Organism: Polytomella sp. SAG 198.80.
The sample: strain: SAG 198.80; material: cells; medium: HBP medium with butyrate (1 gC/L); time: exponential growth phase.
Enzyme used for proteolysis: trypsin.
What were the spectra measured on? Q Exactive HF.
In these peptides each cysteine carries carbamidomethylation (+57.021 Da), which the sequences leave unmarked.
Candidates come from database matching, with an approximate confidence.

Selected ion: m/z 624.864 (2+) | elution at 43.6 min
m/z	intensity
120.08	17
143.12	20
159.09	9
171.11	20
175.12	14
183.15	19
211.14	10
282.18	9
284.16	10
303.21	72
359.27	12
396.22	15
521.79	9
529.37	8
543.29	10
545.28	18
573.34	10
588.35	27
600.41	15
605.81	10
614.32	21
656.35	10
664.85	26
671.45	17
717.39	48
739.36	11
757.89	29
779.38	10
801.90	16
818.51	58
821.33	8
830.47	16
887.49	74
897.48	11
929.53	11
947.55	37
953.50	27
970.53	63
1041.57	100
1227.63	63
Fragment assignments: y3 +LVK (359.27); y5 +AV (529.37); y6 +A (600.41); y7 +A (671.45); y8 +F (818.51); y9 +E (947.55); b3-H2O (284.16); immonium F (120.08)
Rank 1: TSLEFAAAVLVK
Estimated probability: 99%
Formula: C58H97N13O17
Calculated mass: 1247.7125 Da
Explained intensity: 18%
Backbone bonds with an ion: 6 of 11
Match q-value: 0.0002
Protein: ABC transporter domain-containing protein (PPAR00522_LOCUS4191, A0A7S0US55)
Measured neutral mass: 1247.713 Da
Order taken from the database: T1-L3, A8-V9, L10-K12